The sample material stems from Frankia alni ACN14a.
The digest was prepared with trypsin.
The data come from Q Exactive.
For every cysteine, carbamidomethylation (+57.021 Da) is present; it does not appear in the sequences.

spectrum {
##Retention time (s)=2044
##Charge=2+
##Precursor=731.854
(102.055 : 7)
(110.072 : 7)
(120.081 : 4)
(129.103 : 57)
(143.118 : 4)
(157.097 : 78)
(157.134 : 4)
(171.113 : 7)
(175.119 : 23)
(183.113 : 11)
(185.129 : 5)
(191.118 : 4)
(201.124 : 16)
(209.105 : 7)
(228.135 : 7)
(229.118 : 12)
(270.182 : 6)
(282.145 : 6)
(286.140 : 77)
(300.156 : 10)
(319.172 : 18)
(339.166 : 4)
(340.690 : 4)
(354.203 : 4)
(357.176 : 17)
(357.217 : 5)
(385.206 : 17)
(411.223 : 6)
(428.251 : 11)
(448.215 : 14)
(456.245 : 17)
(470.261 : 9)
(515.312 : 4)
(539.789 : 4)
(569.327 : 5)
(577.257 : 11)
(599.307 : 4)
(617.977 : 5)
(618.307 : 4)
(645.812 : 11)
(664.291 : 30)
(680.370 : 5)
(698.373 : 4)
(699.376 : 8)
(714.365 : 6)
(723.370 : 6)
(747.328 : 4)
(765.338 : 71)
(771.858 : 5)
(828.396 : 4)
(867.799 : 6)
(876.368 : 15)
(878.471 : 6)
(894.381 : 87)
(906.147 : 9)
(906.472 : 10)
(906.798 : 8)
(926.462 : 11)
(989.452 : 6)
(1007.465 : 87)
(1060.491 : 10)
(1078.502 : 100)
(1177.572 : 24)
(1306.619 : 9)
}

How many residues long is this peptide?
14 residues.

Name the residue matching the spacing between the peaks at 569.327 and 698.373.
The gap is 129.046, which matches glutamate (E), residue mass 129.043.

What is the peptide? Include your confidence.
1. GVEVALETSEEGSR, almost certain

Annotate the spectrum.
102.06 [immonium E], 129.10 [a2], 143.12 [internal-VA-CO], 157.10 [b2], 157.13 [internal-AL-CO], 171.11 [internal-VA], 175.12 [y1], 185.13 [internal-AL], 201.12 [internal-VE-CO], 229.12 [internal-VE], 282.15 [internal-EVA-H2O], 286.14 [b3], 300.16 [internal-EVA], 319.17 [y3], 385.21 [b4], 428.25 [a5], 448.22 [y4], 456.25 [b5], 569.33 [b6], 577.26 [y5], 664.29 [y6], 698.37 [b7], 747.33 [y7-H2O], 765.34 [y7], 876.37 [y8-H2O], 894.38 [y8], 989.45 [y9-H2O], 1007.47 [y9], 1060.49 [y10-H2O], 1078.50 [y10], 1177.57 [y11], 1306.62 [y12]

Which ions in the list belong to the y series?
y1, y3, y4, y5, y6, y7, y8, y9, y10, y11 and y12.

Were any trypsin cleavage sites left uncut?
Missed cleavages: none.

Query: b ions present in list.
b2, b3, b4, b5, b6 and b7.